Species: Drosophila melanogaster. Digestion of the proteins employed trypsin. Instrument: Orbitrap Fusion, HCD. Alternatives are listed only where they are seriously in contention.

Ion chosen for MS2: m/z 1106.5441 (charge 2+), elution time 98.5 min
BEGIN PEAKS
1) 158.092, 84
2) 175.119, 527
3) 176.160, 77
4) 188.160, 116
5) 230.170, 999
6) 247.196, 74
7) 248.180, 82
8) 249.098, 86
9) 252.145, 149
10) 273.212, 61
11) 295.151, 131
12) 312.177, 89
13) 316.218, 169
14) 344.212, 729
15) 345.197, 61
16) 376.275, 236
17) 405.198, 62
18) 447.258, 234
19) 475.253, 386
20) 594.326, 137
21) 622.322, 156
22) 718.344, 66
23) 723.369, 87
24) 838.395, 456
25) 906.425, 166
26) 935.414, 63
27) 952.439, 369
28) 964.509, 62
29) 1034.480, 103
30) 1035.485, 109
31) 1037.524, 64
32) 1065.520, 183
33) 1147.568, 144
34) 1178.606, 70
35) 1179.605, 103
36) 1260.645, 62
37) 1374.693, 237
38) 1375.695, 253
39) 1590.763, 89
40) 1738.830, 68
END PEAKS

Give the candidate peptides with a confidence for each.
[TMT6plex]-NMFTDNIIQSTMFQHR
Reliability: very strong

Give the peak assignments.
158.092 (y1-NH3), 175.119 (y1), 230.170 (cleaved tag), 295.151 (y2-NH3), 312.177 (y2), 316.218 (a1), 344.212 (b1), 447.258 (a2), 475.253 (b2), 594.326 (a3), 622.322 (b3), 718.344 (y5), 723.369 (b4), 838.395 (b5), 906.425 (y7), 935.414 (b6-NH3), 952.439 (b6), 1034.480 (y8), 1035.485 (y8 iso1), 1037.524 (a7), 1065.520 (b7), 1147.568 (y9), 1178.606 (b8), 1260.645 (y10), 1374.693 (y11), 1375.695 (b10-H2O), 1590.763 (y13)

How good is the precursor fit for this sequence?
Computed m/z 1106.5457, giving -1.4 ppm error.

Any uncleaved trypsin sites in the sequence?
No.